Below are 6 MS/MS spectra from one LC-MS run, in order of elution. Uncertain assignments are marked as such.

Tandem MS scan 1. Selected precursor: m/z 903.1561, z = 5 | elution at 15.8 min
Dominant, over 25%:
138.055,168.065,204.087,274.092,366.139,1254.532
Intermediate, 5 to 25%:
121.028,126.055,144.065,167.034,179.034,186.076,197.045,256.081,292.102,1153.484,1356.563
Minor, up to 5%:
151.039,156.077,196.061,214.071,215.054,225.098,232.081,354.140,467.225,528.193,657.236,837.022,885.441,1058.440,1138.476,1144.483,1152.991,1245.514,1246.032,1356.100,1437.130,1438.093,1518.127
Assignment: SHEIWTHSC[Carbamidomethyl]PQSPGN[Glycan:HexNAc4Hex5NeuAc2]GTDASH with an M+2 precursor - very likely, 90%
Peak labels:
y1: 156.077
b2: 225.098
b3: 354.140
b4: 467.225
b9: 1138.476
oxonium HexNAc fragment: 138.055
oxonium HexNAc fragment: 144.065
oxonium HexNAc-2H2O: 168.065
oxonium HexNAc-H2O: 186.076
oxonium HexNAc: 204.087
oxonium NeuAc-H2O: 274.092
oxonium NeuAc: 292.102
oxonium HexHexNAc: 366.139
oxonium Hex2HexNAc: 528.193
oxonium HexHexNAcNeuAc: 657.236
Y0²⁺: 1152.991
Y1²⁺: 1254.532
Y4²⁺: 1518.127
Y0²⁺ iso1: 1153.484

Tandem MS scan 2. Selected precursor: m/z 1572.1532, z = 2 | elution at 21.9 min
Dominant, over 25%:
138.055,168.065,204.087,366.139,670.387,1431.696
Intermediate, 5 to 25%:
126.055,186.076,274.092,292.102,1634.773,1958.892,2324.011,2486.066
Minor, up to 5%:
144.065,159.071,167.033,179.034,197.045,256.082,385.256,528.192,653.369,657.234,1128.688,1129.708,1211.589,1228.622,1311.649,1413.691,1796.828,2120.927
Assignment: EN[Glycan:HexNAc4Hex5NeuAc1]ISDPTSPLR with an M+1 precursor - very likely, 90%
Peak labels:
y3: 385.256
y6: 670.387
y6-NH3: 653.369
oxonium HexNAc fragment: 138.055
oxonium HexNAc fragment: 144.065
oxonium HexNAc-2H2O: 168.065
oxonium HexNAc-H2O: 186.076
oxonium HexNAc: 204.087
oxonium NeuAc-H2O: 274.092
oxonium NeuAc: 292.102
oxonium HexHexNAc: 366.139
oxonium Hex2HexNAc: 528.192
oxonium HexHexNAcNeuAc: 657.234
Y0: 1228.622
Y1: 1431.696
Y2: 1634.773
Y3: 1796.828
Y4: 1958.892
Y5: 2120.927

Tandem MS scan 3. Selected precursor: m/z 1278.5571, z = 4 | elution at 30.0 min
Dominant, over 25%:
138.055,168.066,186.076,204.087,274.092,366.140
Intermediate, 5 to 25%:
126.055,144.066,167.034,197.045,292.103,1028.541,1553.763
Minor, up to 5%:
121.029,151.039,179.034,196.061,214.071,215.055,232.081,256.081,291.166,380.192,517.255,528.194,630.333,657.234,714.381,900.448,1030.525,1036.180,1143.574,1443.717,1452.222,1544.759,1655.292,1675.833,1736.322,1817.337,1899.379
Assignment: ELHHLQEQNVSNAFLDKGEFYIGSK with an N-glycan of about 2206 Da, composition not settled, taking the precursor as the M+2 isotope peak - very likely, 90%
Peak labels:
y3: 291.166
y6: 714.381
y8: 900.448
y9: 1028.541
y10: 1143.574
y15: 1675.833
b3: 380.192
b4: 517.255
b5: 630.333
oxonium HexNAc fragment: 138.055
oxonium HexNAc fragment: 144.066
oxonium HexNAc-2H2O: 168.066
oxonium HexNAc-H2O: 186.076
oxonium HexNAc: 204.087
oxonium NeuAc-H2O: 274.092
oxonium NeuAc: 292.103
oxonium HexHexNAc: 366.140
oxonium Hex2HexNAc: 528.194
oxonium HexHexNAcNeuAc: 657.234
Y1³⁺: 1036.180
Y0²⁺: 1452.222
Y1²⁺: 1553.763
Y2²⁺: 1655.292
Y3²⁺: 1736.322
Y4²⁺: 1817.337

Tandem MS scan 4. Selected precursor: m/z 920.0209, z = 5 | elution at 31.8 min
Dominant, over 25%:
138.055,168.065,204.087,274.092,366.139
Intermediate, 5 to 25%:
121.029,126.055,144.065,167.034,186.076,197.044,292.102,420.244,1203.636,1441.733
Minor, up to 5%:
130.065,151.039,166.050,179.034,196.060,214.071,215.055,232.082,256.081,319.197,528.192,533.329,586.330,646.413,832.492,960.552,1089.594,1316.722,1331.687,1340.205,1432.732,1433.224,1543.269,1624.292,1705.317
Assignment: MVSHHNLTTGATLINEQWLLTTAK with an N-glycan of about 1915 Da, composition not settled, taking the precursor as the M+2 isotope peak - very likely, 90%
Peak labels:
y3: 319.197
y4: 420.244
y5: 533.329
y6: 646.413
y7: 832.492
y8: 960.552
y9: 1089.594
y10: 1203.636
y11: 1316.722
oxonium HexNAc fragment: 138.055
oxonium HexNAc fragment: 144.065
oxonium HexNAc-2H2O: 168.065
oxonium HexNAc-H2O: 186.076
oxonium HexNAc: 204.087
oxonium HexHexNAc: 366.139
oxonium Hex2HexNAc: 528.192
Y0²⁺: 1340.205
Y1²⁺: 1441.733
Y2²⁺: 1543.269
Y3²⁺: 1624.292
Y4²⁺: 1705.317

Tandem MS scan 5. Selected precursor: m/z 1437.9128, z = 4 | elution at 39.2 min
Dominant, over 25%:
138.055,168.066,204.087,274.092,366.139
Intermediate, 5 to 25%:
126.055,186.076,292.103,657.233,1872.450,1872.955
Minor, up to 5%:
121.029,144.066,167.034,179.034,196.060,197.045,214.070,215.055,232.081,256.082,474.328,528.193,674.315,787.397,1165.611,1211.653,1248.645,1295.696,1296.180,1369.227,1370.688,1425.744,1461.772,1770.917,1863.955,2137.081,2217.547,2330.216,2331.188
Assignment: unassigned

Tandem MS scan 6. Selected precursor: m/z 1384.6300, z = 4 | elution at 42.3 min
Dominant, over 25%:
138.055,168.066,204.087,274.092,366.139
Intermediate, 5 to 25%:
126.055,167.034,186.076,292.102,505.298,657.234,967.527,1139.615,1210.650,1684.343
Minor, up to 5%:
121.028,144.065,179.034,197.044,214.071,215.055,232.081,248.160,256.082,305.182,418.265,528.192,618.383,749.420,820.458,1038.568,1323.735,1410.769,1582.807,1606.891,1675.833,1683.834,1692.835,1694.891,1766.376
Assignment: no confident match

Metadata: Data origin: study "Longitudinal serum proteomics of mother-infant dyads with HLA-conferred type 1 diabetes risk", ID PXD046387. The sample was sourced from Homo sapiens. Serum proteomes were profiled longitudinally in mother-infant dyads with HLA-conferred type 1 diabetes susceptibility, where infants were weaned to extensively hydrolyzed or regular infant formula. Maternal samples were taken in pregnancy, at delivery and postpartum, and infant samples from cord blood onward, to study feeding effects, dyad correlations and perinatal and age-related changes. Sample conditions: material: serum; clinical group: HLA-conferred type 1 diabetes risk; time: time of delivery. The proteins were cleaved with trypsin. The measurements used Q Exactive HF as the mass spectrometer and HCD for fragmentation.